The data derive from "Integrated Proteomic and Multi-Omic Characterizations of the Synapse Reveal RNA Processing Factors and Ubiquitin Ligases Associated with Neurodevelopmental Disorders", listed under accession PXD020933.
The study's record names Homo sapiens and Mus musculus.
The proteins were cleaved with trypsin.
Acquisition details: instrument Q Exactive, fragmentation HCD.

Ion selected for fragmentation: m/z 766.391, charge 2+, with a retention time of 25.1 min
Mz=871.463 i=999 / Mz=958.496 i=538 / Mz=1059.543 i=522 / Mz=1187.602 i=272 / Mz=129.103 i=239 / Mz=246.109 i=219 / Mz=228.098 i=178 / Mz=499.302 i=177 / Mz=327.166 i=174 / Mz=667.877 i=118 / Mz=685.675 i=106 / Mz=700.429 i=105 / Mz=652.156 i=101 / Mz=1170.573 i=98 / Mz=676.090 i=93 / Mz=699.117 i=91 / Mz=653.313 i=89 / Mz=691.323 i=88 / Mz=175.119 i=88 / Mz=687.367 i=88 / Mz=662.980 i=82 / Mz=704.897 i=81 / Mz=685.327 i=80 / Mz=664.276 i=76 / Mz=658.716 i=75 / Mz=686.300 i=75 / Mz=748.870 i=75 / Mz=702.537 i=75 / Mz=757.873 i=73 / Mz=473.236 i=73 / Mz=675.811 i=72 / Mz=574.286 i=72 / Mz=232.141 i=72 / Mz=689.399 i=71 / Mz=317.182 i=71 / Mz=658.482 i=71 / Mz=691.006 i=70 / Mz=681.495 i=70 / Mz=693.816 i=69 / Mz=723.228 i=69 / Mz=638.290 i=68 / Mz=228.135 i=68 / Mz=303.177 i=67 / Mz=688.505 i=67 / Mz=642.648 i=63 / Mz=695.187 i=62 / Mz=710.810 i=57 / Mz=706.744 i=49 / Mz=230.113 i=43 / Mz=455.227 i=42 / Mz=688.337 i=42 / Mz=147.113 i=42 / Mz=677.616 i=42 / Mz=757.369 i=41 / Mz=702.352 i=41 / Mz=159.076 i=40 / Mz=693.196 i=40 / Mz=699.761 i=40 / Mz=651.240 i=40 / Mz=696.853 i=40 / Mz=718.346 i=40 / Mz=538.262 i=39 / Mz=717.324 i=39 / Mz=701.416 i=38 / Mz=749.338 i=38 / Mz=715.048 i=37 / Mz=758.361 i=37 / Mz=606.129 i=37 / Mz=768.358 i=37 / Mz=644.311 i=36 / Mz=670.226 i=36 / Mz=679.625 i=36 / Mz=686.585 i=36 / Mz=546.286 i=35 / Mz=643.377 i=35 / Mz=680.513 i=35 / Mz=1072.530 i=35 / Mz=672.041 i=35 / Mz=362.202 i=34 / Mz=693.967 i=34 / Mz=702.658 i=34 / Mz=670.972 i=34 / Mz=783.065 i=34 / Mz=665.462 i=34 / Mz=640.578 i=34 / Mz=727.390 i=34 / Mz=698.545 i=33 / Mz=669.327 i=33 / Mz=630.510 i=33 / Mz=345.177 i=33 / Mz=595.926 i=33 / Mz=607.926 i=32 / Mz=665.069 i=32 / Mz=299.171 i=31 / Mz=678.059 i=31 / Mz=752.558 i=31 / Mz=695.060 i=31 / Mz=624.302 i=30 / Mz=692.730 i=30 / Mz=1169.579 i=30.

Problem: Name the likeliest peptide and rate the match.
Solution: TGSVQTSPSSTPVAGR 99%

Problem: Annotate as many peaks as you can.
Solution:
y1 175.12
y2 232.14
y3 303.18
y5 499.30
y9 871.46
y10 958.50
y11 1059.54
y12 1187.60
b2 159.08
b3 246.11
b4 345.18
b5 473.24
b6 574.29
b8 758.36
y12-NH3 1170.57
b3-H2O 228.10
b4-H2O 327.17
b5-H2O 455.23
a4 317.18
a6 546.29
p-NH3(2+) 757.87
internal-VQ 228.14
internal-QT 230.11

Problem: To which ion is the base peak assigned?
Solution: The m/z 871.463 peak is y9, meaning the last 9 residues (PSSTPVAGR), charge 1+.

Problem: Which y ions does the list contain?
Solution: y1, y2, y3, y5, y9, y10, y11 and y12.

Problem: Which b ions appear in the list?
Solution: b2, b3, b4, b5, b6 and b8.

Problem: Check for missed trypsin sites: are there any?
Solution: Zero missed sites.